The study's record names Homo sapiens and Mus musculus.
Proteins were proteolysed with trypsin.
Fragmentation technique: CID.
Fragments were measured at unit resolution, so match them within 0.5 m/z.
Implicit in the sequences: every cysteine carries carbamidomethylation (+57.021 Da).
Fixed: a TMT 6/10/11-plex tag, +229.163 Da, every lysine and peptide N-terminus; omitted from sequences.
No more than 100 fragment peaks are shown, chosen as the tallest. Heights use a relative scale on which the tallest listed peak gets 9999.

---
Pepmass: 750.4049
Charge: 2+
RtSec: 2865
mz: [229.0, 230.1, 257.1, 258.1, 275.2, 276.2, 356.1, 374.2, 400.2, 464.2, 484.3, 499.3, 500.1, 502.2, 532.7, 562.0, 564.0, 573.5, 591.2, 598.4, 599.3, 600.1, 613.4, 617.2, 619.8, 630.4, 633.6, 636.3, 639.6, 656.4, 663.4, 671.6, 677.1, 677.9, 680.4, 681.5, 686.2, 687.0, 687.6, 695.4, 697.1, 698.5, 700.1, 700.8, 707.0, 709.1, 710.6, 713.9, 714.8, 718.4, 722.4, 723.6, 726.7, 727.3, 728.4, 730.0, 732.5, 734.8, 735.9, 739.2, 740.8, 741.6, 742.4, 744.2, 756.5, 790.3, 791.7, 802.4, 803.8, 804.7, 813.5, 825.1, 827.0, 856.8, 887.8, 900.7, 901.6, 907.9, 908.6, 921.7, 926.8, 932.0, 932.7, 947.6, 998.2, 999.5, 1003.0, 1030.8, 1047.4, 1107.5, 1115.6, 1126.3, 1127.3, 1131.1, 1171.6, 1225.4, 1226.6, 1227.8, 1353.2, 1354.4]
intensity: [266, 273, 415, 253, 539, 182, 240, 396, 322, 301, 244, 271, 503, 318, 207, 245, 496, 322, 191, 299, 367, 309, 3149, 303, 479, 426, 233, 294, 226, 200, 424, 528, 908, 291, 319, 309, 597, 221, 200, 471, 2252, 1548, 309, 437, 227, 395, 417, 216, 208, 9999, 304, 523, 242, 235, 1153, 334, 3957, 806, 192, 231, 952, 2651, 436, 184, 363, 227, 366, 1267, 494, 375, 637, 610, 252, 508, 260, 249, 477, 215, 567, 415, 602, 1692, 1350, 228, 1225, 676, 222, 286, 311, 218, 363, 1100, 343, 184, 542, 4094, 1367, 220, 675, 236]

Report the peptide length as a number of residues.
13 residues long.

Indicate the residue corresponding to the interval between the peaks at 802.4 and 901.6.
Spacing 99.2 -> valine (V), residue mass 99.1.

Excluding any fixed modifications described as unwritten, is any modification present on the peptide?
No.

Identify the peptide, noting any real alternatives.
VAAQVDGGAQVQQ
How sure: confident
Runners-up: none found

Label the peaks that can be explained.
275.2 → y2+
374.2 → y3+
502.2 → y4+
630.4 → y6+
802.4 → y8+
901.6 → y9+
1171.6 → y12+
400.2 → b2+
599.3 → b4+
698.5 → b5+
813.5 → b6+
998.2 → b9+
1225.4 → b11+
257.1 → y2-H2O+
484.3 → y4-H2O+
613.4 → y6-NH3+
680.4 → b5-H2O+
741.6 → prec-H2O++
1226.6 → b11+ isotope

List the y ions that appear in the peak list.
y2, y3, y4, y6, y8, y9 and y12.

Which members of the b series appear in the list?
b2, b4, b5, b6, b9 and b11.

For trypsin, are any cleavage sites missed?
Missed cleavages: none.